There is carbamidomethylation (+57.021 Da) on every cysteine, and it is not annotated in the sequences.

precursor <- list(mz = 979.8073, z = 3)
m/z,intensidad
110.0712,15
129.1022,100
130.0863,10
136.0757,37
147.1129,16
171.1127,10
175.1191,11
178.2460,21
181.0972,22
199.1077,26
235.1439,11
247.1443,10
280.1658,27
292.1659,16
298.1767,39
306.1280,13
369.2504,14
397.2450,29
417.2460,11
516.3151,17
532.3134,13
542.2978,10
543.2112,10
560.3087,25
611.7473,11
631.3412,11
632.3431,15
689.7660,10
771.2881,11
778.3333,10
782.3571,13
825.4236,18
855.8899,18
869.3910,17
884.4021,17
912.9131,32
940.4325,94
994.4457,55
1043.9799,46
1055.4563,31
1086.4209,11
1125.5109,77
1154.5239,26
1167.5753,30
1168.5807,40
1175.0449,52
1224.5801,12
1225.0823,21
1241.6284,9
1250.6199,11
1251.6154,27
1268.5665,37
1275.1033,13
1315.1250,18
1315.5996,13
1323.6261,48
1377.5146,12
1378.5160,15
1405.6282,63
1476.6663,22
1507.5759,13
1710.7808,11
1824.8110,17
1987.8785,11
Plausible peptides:
#1 KYPTVVYVYGGPHAHNVDASWNYGSR [0.99]
Modifications: none | Elemental formula: C135H189N37O38 | Calculated monoisotopic mass: 2936.3994 Da | Cleavages seen: 19 of 25 | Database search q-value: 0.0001
Fragment assignments: 940.4325 -> y8 | 1125.5109 -> y20++ | 1405.6282 -> y12 | 994.4457 -> y18++ | 1175.0449 -> y21++ | 1323.6261 -> y24++ | 1043.9799 -> y19++ | 298.1767 -> internal PTV | 1268.5665 -> y11 | 136.0757 -> immonium Y | 912.9131 -> y17++ | 1055.4563 -> y9 | 397.2450 -> internal PTVV | 280.1658 -> internal PTV-H2O | 199.1077 -> internal PT | 1154.5239 -> y10 | 560.3087 -> internal PTVVY | 1476.6663 -> y13 | 181.0972 -> internal PT-H2O | 1225.0823 -> y22++ iso1 | 1315.1250 -> y24-NH3++ | 855.8899 -> y15++ | 869.3910 -> y7 | 884.4021 -> y16++ | 1824.8110 -> y17 | 292.1659 -> b2 | 110.0712 -> immonium H | 1275.1033 -> y23++ | 782.3571 -> y6 | 1224.5801 -> y22++ | 175.1191 -> y1 | 1987.8785 -> y18 | 1710.7808 -> y15 | 171.1127 -> internal PT-CO

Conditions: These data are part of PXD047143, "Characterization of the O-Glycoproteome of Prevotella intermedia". The sample was taken from Prevotella intermedia ATCC 25611 = DSM 20706. Conditions of this sample: strain: ATCC 25611. Protein cleavage by trypsin. The mass spectrometer used for acquisition was Orbitrap Fusion Lumos.